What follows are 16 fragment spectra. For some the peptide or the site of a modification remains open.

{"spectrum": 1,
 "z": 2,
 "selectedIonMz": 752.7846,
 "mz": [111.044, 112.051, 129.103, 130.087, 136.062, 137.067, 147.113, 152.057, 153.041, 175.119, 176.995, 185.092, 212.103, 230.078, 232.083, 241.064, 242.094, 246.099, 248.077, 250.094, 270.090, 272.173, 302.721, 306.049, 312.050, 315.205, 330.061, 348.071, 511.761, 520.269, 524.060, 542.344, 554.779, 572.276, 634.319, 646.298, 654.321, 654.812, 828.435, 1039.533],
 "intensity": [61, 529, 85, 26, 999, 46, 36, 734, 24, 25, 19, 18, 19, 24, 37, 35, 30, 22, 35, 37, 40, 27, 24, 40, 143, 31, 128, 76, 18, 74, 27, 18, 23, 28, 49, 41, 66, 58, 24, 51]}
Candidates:
1. S[Phospho]MS[Phospho]PNGNDRAPAK (0.90)
Chemical formula: C53H91N19O26P2S | Calculated mass: 1503.5579 Da | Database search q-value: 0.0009 | Organism: Neurospora crassa | Order not fixed by the main ion series: S1-S3, P4-N5, G6-D8, R9-A10, P11-A12
Marked peaks: y1-H2O = 129.103, y1-NH3 = 130.087, y1 = 147.113, y3 = 315.205, y10-NH3^2+ = 511.761, y10^2+ = 520.269, y5 = 542.344, y11-H3PO4^2+ = 554.779, y8 = 828.435, y10 = 1039.533

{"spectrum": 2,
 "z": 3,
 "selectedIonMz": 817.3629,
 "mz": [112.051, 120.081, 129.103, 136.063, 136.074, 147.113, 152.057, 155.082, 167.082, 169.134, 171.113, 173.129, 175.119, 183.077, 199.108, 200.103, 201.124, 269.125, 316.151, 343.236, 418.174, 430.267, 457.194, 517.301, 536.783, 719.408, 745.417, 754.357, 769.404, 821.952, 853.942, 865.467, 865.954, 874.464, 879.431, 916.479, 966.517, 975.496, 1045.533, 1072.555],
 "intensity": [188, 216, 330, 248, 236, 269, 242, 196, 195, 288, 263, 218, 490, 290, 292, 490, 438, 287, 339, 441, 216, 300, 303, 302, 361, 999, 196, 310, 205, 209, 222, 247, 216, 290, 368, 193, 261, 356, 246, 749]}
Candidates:
1. AGS[Phospho]GYAS[Phospho]PVTVDIPTEEVSSPVK (0.60)
2. AGSGYAS[Phospho]PVT[Phospho]VDIPTEEVSSPVK (0.20)
3. AGS[Phospho]GYASPVT[Phospho]VDIPTEEVSSPVK (0.10)
The doubt is over which residue is modified.
Organism: Neurospora crassa
Marked peaks, taking the likeliest candidate: y1-H2O = 129.103, immonium Y = 136.074, y1 = 147.113, internal-TVD = 316.151, y3 = 343.236, b5-H3PO4 = 418.174, y4 = 430.267, internal-PTEE = 457.194, y5 = 517.301, y10^2+ = 536.783, y7 = 745.417, y8 = 874.464, y9 = 975.496, y10 = 1072.555

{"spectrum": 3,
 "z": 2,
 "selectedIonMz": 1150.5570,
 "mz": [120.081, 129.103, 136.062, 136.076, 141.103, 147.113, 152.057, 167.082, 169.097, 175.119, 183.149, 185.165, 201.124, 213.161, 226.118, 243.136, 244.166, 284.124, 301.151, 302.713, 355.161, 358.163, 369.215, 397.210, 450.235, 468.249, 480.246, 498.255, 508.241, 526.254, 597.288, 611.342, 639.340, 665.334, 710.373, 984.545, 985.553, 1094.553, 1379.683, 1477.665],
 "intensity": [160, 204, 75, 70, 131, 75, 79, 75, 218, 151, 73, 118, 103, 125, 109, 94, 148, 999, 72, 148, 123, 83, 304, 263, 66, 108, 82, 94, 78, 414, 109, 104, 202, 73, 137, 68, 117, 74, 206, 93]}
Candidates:
1. IAPADIELPTSPENNVLDS[Phospho]PK (0.85)
Chemical formula: C97H159N24O38P | Calculated mass: 2299.0985 Da | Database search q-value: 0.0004 | Organism: Neurospora crassa | Order not fixed by the main ion series: I1-D5, I6-E7, P9-S19
Marked peaks: y1-H2O = 129.103, y1 = 147.113, y2 = 244.166, b5-H2O = 450.235, b5 = 468.249, b7 = 710.373, y10-H3PO4 = 1094.553, y13-H3PO4 = 1379.683, y13 = 1477.665

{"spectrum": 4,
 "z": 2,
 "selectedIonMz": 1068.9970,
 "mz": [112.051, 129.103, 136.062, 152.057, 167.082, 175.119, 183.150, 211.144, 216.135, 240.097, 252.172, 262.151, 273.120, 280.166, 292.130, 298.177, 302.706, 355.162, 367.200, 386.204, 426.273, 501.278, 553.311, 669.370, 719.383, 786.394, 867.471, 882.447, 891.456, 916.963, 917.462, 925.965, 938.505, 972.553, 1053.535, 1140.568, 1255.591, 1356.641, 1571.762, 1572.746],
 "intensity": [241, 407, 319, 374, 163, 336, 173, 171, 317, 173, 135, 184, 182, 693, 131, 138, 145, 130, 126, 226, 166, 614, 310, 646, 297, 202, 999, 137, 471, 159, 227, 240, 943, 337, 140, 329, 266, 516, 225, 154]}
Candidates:
1. TSS[Phospho]PLSKTDSDAPTPAPAASR (0.95)
Chemical formula: C85H142N25O37P | Calculated mass: 2135.9736 Da | Organism: Neurospora crassa | Order not fixed by the main ion series: T1-S3, P4-L5, S6-K7, P13-T14, P15-A16, P17-A19
Marked peaks: y1 = 175.119, internal-PL-CO = 183.150, internal-PL = 211.144, internal-SK = 216.135, y2 = 262.151, internal-PLS-H2O = 280.166, internal-PLS = 298.177, b4-H3PO4 = 355.162, internal-APTP = 367.200, internal-PLSK = 426.273, y5 = 501.278, y7 = 669.370, y16^2+ = 786.394, y9 = 867.471, y18-H2O^2+ = 882.447, y18^2+ = 891.456, y19-H3PO4^2+ = 925.965, y10 = 938.505, y11 = 1053.535, y12 = 1140.568, y13 = 1255.591, y14 = 1356.641, y16 = 1571.762

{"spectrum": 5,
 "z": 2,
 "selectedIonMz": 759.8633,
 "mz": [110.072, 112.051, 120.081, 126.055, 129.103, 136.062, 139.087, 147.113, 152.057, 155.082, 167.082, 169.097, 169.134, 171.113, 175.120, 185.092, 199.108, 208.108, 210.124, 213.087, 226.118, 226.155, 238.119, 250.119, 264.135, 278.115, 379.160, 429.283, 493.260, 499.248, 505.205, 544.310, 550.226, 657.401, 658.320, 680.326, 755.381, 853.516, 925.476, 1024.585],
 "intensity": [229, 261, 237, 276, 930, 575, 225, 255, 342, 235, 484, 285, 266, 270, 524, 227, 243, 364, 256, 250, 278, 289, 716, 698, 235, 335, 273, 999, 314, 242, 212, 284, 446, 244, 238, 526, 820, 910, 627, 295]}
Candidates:
1. [Acetyl]-SS[Phospho]PTGNPVLDGPKK (0.45)
2. [Acetyl]-S[Phospho]SPTGNPVLDGPKK (0.30)
3. [Acetyl]-SSPT[Phospho]GNPVLDGPKK (0.15)
The doubt is over which residue is modified.
Organism: Neurospora crassa
Marked peaks, taking the likeliest candidate: y1-H2O = 129.103, y1 = 147.113, y4 = 429.283, y5 = 544.310, y6 = 657.401, y8 = 853.516, y10 = 1024.585

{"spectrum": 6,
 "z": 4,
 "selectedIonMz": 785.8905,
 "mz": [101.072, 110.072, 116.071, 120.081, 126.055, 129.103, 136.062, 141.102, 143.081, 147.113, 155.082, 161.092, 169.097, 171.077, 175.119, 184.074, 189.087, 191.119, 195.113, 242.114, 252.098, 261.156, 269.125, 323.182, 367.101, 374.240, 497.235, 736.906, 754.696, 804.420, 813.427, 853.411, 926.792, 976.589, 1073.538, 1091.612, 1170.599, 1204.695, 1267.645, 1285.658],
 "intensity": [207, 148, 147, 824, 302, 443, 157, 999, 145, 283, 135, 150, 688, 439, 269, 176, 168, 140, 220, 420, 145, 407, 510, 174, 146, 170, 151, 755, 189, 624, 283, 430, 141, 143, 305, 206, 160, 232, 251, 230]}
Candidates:
1. APPPPPLQQVSAHDPRSPSLAS[Phospho]GPGPSPYR (0.25)
2. APPPPPLQQVSAHDPRSPSLASGPGPS[Phospho]PYR (0.15)
3. APPPPPLQQVSAHDPRS[Phospho]PSLASGPGPSPYR (0.10)
4. APPPPPLQQVSAHDPRSPS[Phospho]LASGPGPSPYR (0.10)
The doubt is over which residue is modified.
Marked peaks, taking the likeliest candidate: immonium Q = 101.072, immonium H = 110.072, a2 = 141.102, b2 = 169.097, y1 = 175.119, internal-GPS = 242.114, y16-H3PO4^2+ = 804.420, y16^2+ = 853.411, y26^3+ = 926.792, y12-H3PO4 = 1170.599, y13-H3PO4 = 1267.645

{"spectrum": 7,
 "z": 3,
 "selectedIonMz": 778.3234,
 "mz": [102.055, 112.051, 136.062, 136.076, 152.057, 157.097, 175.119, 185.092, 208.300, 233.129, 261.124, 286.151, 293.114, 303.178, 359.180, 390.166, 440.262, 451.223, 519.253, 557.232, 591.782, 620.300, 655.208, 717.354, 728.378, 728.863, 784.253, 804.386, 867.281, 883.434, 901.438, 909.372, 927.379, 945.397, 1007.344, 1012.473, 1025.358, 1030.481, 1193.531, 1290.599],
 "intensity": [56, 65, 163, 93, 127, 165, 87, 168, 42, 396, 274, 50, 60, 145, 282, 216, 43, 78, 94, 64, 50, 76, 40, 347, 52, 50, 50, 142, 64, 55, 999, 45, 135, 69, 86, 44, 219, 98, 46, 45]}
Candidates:
1. ERS[Phospho]SDETASPYEPSPTSEQR (0.60)
2. ERSS[Phospho]DETASPYEPSPTSEQR (0.35)
The doubt is over which residue is modified.
Organism: Neurospora crassa
Marked peaks, taking the likeliest candidate: a1 = 102.055, immonium Y = 136.076, internal-SP-CO = 157.097, y1 = 175.119, internal-SP = 185.092, internal-PY-CO = 233.129, internal-PY = 261.124, b2 = 286.151, internal-YE = 293.114, y2 = 303.178, y6^2+ = 359.180, internal-PYE = 390.166, y8^2+ = 451.223, y4 = 519.253, b5-H3PO4 = 557.232, y5 = 620.300, b5 = 655.208, y6 = 717.354, b6 = 784.253, y7 = 804.386, b7-H2O = 867.281, y8-H2O = 883.434, y8 = 901.438, b9-H3PO4 = 945.397, y9-H2O = 1012.473, b9-H2O = 1025.358, y9 = 1030.481, y11 = 1290.599

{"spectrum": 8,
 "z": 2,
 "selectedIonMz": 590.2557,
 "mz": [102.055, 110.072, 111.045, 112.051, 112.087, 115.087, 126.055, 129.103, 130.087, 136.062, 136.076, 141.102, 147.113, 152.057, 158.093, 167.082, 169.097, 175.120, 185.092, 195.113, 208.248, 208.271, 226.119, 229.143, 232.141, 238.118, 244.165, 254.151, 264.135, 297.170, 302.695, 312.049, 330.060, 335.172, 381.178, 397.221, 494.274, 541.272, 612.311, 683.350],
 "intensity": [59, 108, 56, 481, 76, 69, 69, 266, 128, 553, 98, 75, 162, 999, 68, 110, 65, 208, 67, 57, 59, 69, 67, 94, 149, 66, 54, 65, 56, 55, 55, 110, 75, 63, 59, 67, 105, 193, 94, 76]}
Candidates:
1. ESS[Phospho]LAAPPDGR (0.60)
2. ES[Phospho]SLAAPPDGR (0.35)
The doubt is over which residue is modified.
Organism: Neurospora crassa
Marked peaks, taking the likeliest candidate: a1 = 102.055, immonium R-NH3 = 112.087, y1-NH3 = 158.093, y1 = 175.120, y2 = 232.141, y5 = 541.272, y6 = 612.311, y7 = 683.350

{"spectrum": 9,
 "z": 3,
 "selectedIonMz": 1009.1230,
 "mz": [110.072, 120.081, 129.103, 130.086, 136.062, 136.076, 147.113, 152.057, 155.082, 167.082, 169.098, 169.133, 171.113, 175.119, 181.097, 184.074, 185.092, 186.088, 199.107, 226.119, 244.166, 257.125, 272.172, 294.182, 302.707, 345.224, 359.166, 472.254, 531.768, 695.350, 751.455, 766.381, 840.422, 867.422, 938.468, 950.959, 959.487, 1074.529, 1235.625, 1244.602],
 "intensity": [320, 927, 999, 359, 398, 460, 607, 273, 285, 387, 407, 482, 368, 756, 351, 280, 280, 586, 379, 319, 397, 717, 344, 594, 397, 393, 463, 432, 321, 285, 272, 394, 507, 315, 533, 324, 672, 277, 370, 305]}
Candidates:
1. SDRIPGVDFSTS[Phospho]PVAT[Phospho]PTVATGAQTDFK (0.70)
2. SDRIPGVDFST[Phospho]SPVAT[Phospho]PTVATGAQTDFK (0.15)
The doubt is over which residue is modified.
Organism: Neurospora crassa
Marked peaks, taking the likeliest candidate: immonium F = 120.081, y1-H2O = 129.103, y1-NH3 = 130.086, y1 = 147.113, internal-GAQ = 257.125, y2 = 294.182, b3 = 359.166, b4 = 472.254, y14-H3PO4^2+ = 695.350, y7 = 766.381, b8 = 840.422, y8 = 867.422, y9 = 938.468, b10 = 1074.529, y12 = 1235.625, b12-H3PO4 = 1244.602

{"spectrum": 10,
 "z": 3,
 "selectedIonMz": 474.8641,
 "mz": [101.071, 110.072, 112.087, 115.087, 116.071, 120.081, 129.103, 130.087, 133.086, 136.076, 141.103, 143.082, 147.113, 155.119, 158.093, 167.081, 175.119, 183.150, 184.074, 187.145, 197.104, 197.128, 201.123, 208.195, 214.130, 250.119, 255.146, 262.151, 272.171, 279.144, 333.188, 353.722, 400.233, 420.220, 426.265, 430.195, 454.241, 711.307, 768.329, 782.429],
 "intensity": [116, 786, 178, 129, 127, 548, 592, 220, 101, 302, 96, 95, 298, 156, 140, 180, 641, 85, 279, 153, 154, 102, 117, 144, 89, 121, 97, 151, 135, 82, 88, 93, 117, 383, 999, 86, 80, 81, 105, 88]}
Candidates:
1. GRPSES[Phospho]DGHSASR (0.65)
2. GRPS[Phospho]ESDGHSASR (0.35)
The doubt is over which residue is modified.
Organism: Neurospora crassa
Marked peaks, taking the likeliest candidate: immonium H = 110.072, immonium R-NH3 = 112.087, y1-NH3 = 158.093, y1 = 175.119, b2-NH3 = 197.104, b2 = 214.130, y2 = 262.151, y5^2+ = 279.144, y3 = 333.188, y4 = 420.220, b7-H3PO4 = 711.307, b8-H3PO4 = 768.329

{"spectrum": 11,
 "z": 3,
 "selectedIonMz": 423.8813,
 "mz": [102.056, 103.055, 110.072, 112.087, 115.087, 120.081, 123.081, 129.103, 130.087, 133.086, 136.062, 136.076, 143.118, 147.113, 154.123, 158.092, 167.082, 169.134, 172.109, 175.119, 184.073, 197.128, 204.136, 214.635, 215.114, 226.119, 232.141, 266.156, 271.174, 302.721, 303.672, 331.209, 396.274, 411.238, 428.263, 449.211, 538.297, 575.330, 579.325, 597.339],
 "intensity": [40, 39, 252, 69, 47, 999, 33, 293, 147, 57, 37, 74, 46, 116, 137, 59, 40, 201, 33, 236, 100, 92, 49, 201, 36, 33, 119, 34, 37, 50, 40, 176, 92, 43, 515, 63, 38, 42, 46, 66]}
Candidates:
1. SS[Phospho]KAGLAFPVGR (0.55)
2. S[Phospho]SKAGLAFPVGR (0.35)
The doubt is over which residue is modified.
Organism: Neurospora crassa
Marked peaks, taking the likeliest candidate: immonium R-NH3 = 112.087, immonium F = 120.081, y1-NH3 = 158.092, internal-PV-CO = 169.134, y1 = 175.119, internal-PV = 197.128, y4^2+ = 214.635, y2-NH3 = 215.114, y2 = 232.141, y3 = 331.209, y4-NH3 = 411.238, y4 = 428.263, y5 = 575.330, b7-H3PO4 = 597.339

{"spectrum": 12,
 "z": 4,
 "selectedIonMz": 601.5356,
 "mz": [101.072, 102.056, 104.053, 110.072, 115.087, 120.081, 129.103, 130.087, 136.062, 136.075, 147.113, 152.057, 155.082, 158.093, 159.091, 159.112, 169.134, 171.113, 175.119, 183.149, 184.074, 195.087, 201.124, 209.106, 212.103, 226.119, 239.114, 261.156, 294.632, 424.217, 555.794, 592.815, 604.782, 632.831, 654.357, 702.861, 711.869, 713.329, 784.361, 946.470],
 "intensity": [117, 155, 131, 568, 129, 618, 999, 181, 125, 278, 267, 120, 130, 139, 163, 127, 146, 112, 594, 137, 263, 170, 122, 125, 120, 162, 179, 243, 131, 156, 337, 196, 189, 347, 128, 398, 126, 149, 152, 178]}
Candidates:
1. RGRPLS[Phospho]EQFGPGASVASAMYNK (0.90)
Chemical formula: C100H160N31O34PS | Calculated mass: 2402.1202 Da | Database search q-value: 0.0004 | Organism: Neurospora crassa | Order not fixed by the main ion series: R1-G10, P11-V15, S17-M19
Marked peaks: immonium Q = 101.072, immonium E = 102.056, immonium M = 104.053, immonium F = 120.081, y1-H2O = 129.103, y1-NH3 = 130.087, immonium Y = 136.075, y1 = 147.113, internal-GPG = 212.103, internal-PGA = 226.119, y2 = 261.156, y3 = 424.217, b10-H3PO4^2+ = 555.794, b10^2+ = 604.782, b12-H3PO4^2+ = 632.831, b14-H3PO4^2+ = 711.869, y6 = 713.329, y7 = 784.361

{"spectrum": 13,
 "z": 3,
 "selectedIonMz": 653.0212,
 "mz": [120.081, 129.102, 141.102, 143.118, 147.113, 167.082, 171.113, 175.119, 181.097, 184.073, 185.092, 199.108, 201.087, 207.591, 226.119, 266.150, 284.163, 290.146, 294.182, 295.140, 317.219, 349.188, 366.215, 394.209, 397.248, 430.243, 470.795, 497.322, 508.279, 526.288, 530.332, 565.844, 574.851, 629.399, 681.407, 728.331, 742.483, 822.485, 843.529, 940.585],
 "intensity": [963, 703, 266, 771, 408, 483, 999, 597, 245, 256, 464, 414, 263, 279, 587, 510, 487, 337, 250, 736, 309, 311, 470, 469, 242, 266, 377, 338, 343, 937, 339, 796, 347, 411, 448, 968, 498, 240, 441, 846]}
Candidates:
1. QLAAVQAARLVT[Phospho]KHWGK (0.60)
Marked peaks: y1-H2O = 129.102, y1 = 147.113, b4-H2O = 366.215

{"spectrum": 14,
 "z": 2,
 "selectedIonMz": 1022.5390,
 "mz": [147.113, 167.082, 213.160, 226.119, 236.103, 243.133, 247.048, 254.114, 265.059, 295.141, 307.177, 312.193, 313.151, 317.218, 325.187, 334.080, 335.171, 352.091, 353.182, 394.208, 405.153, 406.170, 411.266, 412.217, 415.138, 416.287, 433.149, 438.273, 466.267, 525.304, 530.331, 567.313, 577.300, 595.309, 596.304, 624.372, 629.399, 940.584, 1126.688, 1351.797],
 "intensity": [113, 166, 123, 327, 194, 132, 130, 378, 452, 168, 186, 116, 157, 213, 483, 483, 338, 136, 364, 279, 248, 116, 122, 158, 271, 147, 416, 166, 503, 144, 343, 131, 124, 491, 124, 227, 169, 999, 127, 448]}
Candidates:
1. S[Phospho]PSVLEPQSVPTLVNVGLK (0.99)
Chemical formula: C88H151N22O31P | Calculated mass: 2043.0653 Da | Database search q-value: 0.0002 | Organism: Neurospora crassa | Order not fixed by the main ion series: S1-P2, V4-E6, P7-Q8, S9-V10, P11-L13, G17-L18
Marked peaks: y1 = 147.113, b2-H3PO4 = 167.082, internal-VL = 213.160, internal-PQ = 226.119, internal-LE = 243.133, b2-H2O = 247.048, b3-H3PO4 = 254.114, b2 = 265.059, internal-PQS-H2O = 295.141, internal-PTL = 312.193, internal-PQS = 313.151, y3 = 317.218, b3-H2O = 334.080, b3 = 352.091, b4-H3PO4 = 353.182, internal-PQSV = 412.217, y4 = 416.287, b4-H2O = 433.149, b5-H3PO4 = 466.267, internal-PTLVN = 525.304, y5 = 530.331, b6-H3PO4 = 595.309, internal-PTLVNV = 624.372, y6 = 629.399, y9 = 940.584, y11 = 1126.688, y13 = 1351.797

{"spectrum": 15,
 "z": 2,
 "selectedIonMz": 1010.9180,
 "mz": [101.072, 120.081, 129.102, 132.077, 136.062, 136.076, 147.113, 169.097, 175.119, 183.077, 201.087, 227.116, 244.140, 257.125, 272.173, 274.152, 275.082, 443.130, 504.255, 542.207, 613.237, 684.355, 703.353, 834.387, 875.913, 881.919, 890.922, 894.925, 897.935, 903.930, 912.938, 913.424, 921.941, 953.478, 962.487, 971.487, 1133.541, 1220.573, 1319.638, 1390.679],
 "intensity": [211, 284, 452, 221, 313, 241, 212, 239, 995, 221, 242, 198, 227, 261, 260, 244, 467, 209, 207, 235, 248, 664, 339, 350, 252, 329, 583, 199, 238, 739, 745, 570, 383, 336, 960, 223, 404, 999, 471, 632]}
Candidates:
1. SRQSS[Phospho]NTS[Phospho]LTDFNTFR (0.10)
2. SRQS[Phospho]SNTS[Phospho]LTDFNTFR (0.05)
3. SRQS[Phospho]S[Phospho]NTSLTDFNTFR (0.05)
4. SRQSS[Phospho]NTSLT[Phospho]DFNTFR (0.05)
The doubt is over which residue is modified.
Marked peaks, taking the likeliest candidate: immonium Q = 101.072, immonium F = 120.081, y1 = 175.119, b2-NH3 = 227.116, b2 = 244.140, y5 = 684.355

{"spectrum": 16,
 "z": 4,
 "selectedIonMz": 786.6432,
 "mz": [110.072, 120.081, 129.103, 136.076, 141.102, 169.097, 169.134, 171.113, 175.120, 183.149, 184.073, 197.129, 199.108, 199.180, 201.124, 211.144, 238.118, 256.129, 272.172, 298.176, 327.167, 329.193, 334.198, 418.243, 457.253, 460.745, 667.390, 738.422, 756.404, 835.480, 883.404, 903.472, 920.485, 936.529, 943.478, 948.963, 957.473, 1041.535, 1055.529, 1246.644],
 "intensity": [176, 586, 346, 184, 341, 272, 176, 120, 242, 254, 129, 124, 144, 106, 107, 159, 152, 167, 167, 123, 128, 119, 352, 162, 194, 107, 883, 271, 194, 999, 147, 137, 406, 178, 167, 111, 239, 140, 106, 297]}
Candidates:
1. KS[Phospho]SRVTDFPTEDDRPSLPVTPAPIQGPR (0.35)
2. KSS[Phospho]RVTDFPTEDDRPSLPVTPAPIQGPR (0.30)
3. KSSRVT[Phospho]DFPTEDDRPSLPVTPAPIQGPR (0.20)
The doubt is over which residue is modified.
Organism: Neurospora crassa
Marked peaks, taking the likeliest candidate: immonium F = 120.081, internal-PA-CO = 141.102, internal-PA = 169.097, internal-PV-CO = 169.134, internal-PT-CO = 171.113, y1 = 175.120, internal-LP-CO = 183.149, internal-PV = 197.129, internal-PT = 199.108, internal-VT = 201.124, internal-LP = 211.144, y2 = 272.172, internal-PSL = 298.176, y3 = 329.193, y6^2+ = 334.198, y8^2+ = 418.243, y4 = 457.253, y6 = 667.390, y7 = 738.422, b7-H3PO4 = 756.404, y8 = 835.480, b8-H3PO4 = 903.472, y9 = 936.529, b17-H3PO4^2+ = 957.473, b19-H3PO4^2+ = 1055.529

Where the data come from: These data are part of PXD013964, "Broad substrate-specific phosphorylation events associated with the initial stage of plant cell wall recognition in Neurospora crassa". This one is from Neurospora crassa. Mycelia lysed, reduced, alkylated, trypsin digested, C18 desalted; 200 µg peptides enriched for phosphopeptides by Fe3+-NTA IMAC; label-free LC-MS/MS on Q Exactive (HF) for global and phospho-proteome. The sample was digested using trypsin.